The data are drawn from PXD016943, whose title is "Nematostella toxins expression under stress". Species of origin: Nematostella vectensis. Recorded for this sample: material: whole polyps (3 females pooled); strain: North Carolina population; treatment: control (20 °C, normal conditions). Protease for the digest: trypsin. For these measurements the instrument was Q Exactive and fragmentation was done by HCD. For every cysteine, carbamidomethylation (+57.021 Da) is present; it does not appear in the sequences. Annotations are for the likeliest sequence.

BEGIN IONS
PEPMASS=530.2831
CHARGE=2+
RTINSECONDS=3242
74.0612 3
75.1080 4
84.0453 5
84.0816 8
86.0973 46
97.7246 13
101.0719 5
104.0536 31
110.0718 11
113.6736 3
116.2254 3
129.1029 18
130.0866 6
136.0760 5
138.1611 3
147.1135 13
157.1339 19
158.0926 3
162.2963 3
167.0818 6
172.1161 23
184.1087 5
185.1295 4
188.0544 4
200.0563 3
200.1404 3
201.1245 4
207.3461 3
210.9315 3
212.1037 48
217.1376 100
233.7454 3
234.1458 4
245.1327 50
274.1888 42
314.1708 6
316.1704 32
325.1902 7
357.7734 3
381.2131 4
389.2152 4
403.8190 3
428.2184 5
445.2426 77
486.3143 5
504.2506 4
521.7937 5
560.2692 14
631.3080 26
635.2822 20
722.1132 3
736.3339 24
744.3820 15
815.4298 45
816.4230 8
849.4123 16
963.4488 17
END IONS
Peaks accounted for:
K-NH3 immonium	84.0816
L/I immonium	86.0973
M immonium	104.0536
y1-H2O	129.1029
y1-NH3	130.0866
y1	147.1135
internal-LA-CO	157.1339
internal-LA	185.1295
a2	217.1376
y2	234.1458
b2	245.1327
b3	316.1704
y4-NH3	428.2184
y4	445.2426
y5	560.2692
y6	631.3080
y8	815.4298
Putative peptide: MLAIADPNSK (99%)
PTMs: none | Chemical formula: C45H78N12O15S | Precursor error: +8.1 ppm | Matched intensity: 59% | Taxon: Nematostella vectensis
Another precursor seems to contribute: PNLTMDDVR, charge 2, m/z 530.76; its peaks: b2 212.1037, y2 274.1888, b3 325.1902, y3 389.2152, y5 635.2822, y6 736.3339, y7 849.4123